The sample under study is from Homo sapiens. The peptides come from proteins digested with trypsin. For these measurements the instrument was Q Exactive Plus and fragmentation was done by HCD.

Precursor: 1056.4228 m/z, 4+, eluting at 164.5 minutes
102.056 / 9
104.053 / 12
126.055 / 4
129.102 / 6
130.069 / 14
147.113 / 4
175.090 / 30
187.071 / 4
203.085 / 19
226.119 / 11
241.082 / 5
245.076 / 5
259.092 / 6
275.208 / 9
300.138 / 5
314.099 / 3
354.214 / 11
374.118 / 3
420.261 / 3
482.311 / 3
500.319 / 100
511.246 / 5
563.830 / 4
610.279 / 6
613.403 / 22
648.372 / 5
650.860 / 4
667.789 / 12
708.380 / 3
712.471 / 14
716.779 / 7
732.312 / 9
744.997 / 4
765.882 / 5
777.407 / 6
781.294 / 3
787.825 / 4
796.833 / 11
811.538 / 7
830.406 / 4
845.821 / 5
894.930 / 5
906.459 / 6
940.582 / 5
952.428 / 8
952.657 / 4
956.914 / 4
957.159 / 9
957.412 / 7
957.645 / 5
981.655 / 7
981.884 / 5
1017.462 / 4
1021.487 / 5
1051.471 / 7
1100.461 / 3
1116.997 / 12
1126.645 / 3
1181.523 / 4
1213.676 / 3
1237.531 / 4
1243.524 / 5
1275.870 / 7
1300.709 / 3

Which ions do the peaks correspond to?
ion	m/z
y4	500.319
a2	175.090
y5	613.403
b2	203.085
y6	712.471
imm. M	104.053
y20-H3PO4^2+	1116.997
PQK internal	354.214
PQ internal	226.119
y2	275.208
imm. E	102.056
y19-H3PO4^2+	1051.471
y7	811.538
y1-H2O	129.102
EE internal	259.092
PPPKEV internal	648.372
y8	940.582
EE-H2O internal	241.082
ED internal	245.076
y16^2+	894.930
y14^2+	765.882
b3	300.138
y12^2+	650.860
GE internal	187.071
y21-H3PO4^2+	1181.523
y15^2+	830.406
y10^2+	563.830
y1	147.113
y11	1213.676
y10	1126.645
y19^2+	1100.461
PPPK internal	420.261
EED internal	374.118
y4-H2O	482.311
y12	1300.709

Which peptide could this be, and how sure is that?
1. MAPPPKEVEEDS(ph)EDEEMS(ph)EDEEDDSSGEEVVIPQKK	very strong

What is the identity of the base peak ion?
The ion y4 accounts for m/z 500.319: the last 4 residues (PQKK), charge 1+.

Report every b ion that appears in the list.
b2 and b3.

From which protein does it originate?
Nucleolin (NCL, P19338), residues 17 to 52.

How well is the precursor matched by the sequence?
The theoretical m/z is 1056.4218, which gives an error of +1.0 ppm.